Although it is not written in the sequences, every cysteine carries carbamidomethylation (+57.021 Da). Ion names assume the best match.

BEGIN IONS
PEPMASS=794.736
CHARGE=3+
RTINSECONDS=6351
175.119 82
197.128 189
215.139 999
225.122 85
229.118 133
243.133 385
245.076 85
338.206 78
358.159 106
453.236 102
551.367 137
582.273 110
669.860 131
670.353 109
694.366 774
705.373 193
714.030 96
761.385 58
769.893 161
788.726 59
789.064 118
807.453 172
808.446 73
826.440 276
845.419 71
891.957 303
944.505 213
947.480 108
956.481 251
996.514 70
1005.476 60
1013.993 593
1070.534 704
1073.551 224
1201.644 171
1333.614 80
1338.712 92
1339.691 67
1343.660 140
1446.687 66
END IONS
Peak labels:
| m/z | ion |
|---|---|
| 175.119 | y1 |
| 215.139 | a2 |
| 225.122 | b2-H2O |
| 229.118 | int LD |
| 243.133 | b2 |
| 245.076 | int DE |
| 338.206 | b3-H2O |
| 358.159 | int LDE |
| 453.236 | b4-H2O |
| 582.273 | b5-H2O |
| 669.860 | y10^2+ |
| 694.366 | y5 |
| 705.373 | y11^2+ |
| 714.030 | y17^3+ |
| 761.385 | y12-NH3^2+ |
| 769.893 | y12^2+ |
| 788.726 | parent-H2O^3+ |
| 789.064 | parent-NH3^3+ |
| 807.453 | y6 |
| 826.440 | y13^2+ |
| 891.957 | y14^2+ |
| 944.505 | y7 |
| 947.480 | y15-H2O^2+ |
| 956.481 | y15^2+ |
| 1005.476 | y16-NH3^2+ |
| 1013.993 | y16^2+ |
| 1070.534 | y17^2+ |
| 1073.551 | y8 |
| 1201.644 | y9 |
| 1338.712 | y10 |
Top candidate: EILDEMLEAHKEHLPQFFR [99%]
Mods: none | Chemical formula: C108H164N28O31S | Bond coverage: 14 of 18 | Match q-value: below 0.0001 | Precursor neutral mass: 2381.186 Da | Order not fixed by the main ion series: E1-I2, P15-F18

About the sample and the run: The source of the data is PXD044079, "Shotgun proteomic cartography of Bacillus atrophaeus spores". The sample was sourced from Bacillus atrophaeus ATCC 9372. Sample conditions: strain: ATCC 9372; material: spores; extract: SDS-PAGE single band, trypsin digest. The digestion used trypsin. Instrument | Q Exactive HF.